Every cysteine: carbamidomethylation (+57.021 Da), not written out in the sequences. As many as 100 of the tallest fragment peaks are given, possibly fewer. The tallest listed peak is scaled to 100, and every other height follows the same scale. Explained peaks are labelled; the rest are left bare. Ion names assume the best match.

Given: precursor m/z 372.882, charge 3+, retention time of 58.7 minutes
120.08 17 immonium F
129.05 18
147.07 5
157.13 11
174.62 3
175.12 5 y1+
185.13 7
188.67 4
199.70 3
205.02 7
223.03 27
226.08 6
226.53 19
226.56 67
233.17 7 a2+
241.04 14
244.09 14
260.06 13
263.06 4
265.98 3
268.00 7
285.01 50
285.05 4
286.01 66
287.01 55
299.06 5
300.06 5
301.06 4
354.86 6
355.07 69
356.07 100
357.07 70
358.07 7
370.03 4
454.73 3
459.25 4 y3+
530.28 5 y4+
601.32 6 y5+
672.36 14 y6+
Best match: IFAIAAAFHR (good, 90%)
PTMs: none
Elemental formula: C54H81N15O11
Monoisotopic mass: 1115.6240 Da
Intensity explained: 8%
Residues whose order the peaks leave open: I1-I4, F8-H9

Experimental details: Organism of origin: Fomitopsis pinicola. Digestion protease: trypsin. For these measurements the instrument was Orbitrap Exploris 480.